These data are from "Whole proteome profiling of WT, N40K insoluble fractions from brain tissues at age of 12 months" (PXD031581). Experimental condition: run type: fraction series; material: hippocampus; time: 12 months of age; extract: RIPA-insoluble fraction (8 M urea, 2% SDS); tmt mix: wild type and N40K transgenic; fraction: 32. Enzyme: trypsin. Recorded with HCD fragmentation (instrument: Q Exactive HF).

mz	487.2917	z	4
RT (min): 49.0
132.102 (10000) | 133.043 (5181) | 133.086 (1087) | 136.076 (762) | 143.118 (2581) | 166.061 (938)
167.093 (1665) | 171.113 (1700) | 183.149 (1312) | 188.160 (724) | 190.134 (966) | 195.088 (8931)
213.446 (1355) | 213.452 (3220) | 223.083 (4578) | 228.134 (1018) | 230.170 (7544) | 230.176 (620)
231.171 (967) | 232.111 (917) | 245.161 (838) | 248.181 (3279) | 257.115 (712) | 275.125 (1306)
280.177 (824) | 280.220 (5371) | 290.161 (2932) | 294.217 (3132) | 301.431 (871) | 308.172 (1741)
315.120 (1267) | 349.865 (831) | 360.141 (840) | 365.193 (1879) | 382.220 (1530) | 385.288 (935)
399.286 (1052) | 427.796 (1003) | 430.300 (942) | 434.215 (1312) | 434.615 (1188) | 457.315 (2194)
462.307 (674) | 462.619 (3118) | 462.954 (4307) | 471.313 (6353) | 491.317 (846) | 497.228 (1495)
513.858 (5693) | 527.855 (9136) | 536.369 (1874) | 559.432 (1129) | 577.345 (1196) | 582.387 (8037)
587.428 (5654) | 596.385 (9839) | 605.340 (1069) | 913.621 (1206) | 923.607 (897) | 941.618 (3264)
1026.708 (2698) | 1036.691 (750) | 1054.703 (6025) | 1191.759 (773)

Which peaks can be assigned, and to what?
132.102 (y1), 231.171 (y2), 587.428 (b1), 294.217 (b1^2+), 399.286 (b3^2+), 427.796 (b4^2+), 941.618 (b5), 471.313 (b5^2+), 1054.703 (b6), 527.855 (b6^2+), 1191.759 (b7), 596.385 (b7^2+), 462.619 (b9^3+), 923.607 (b5-18), 462.307 (b5-18^2+), 1036.691 (b6-18), 559.432 (a1), 913.621 (a5), 1026.708 (a6), 228.134 (int. GLG), 308.172 (int. HGL), 365.193 (int. HGLG), 605.340 (int. PIGSLH), 133.043 (C(cam) immonium), 230.170 (tag ion), 462.954 (b9^3+ 13C)

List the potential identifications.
{"[+229.1629]-K[+229.1629]PIGSLHHGLGC[+57.0215]VL": 0.99}

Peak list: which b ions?
b1, b3, b4, b5, b6, b7 and b9.